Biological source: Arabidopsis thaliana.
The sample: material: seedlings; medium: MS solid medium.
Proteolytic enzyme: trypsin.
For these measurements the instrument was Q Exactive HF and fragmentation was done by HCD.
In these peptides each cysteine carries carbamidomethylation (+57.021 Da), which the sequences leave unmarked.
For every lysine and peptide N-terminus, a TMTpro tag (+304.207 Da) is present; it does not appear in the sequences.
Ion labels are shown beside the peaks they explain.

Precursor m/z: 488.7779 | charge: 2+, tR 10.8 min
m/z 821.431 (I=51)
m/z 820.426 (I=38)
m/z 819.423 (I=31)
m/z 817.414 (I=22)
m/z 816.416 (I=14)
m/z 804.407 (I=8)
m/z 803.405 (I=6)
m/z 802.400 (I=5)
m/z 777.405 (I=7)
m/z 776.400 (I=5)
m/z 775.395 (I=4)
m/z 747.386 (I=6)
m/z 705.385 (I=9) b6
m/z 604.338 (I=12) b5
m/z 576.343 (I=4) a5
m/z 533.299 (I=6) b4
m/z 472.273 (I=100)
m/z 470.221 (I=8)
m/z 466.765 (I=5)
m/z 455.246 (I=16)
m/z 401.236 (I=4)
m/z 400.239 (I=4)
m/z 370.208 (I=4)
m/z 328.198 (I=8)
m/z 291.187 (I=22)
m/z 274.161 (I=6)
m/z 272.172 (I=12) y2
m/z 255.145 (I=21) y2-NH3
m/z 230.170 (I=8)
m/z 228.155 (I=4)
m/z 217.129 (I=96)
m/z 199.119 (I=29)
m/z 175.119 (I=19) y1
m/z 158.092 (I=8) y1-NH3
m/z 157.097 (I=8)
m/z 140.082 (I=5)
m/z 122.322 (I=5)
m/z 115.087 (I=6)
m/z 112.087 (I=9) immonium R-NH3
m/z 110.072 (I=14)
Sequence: GGGGATPR
Confidence in the match: high
Also possible: none found
PTMs: only the fixed ones
Formula: C34[13C]7H70N12[15N]2O13
Monoisotopic mass: 975.5422 Da
Precursor error: -1.0 ppm
Intensity explained: 15%
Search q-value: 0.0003
Observed mass: 975.541 Da